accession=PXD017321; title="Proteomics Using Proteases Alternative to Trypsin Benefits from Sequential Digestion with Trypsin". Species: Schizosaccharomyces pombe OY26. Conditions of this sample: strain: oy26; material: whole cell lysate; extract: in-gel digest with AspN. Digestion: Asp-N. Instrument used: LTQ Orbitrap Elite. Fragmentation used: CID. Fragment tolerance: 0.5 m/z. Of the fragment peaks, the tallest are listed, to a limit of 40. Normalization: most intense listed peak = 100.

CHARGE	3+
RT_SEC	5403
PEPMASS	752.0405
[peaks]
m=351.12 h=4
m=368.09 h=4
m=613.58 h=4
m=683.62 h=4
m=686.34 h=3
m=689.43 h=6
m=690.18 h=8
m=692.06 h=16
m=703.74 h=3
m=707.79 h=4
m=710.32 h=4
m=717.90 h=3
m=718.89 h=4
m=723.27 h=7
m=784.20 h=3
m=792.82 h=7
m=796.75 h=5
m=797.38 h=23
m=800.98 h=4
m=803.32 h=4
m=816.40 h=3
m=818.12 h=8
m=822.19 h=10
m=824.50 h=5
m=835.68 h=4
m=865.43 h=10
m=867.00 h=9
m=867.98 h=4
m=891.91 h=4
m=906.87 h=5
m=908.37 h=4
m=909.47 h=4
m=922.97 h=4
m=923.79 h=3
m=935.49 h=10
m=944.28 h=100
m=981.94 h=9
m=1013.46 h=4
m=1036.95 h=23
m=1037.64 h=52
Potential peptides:
* DLDSPALKSYNPKAVESAWY, good, 90%
Modified residues: none
Molecular formula: C103H152N24O33
Theoretical neutral mass: 2253.0954 Da
Bond coverage: 5 of 19
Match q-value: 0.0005
From protein: Valine--tRNA ligase (vas2, O75005)
Organism: Schizosaccharomyces pombe
Observed mass: 2253.100 Da
Fragment ions: 368.09 [y2]; 1013.46 [y18^2]; 865.43 [b16^2]; 908.37 [b17^2]; 944.28 [b18^2]; 1036.95 [b19^2]; 692.06 [b19^3]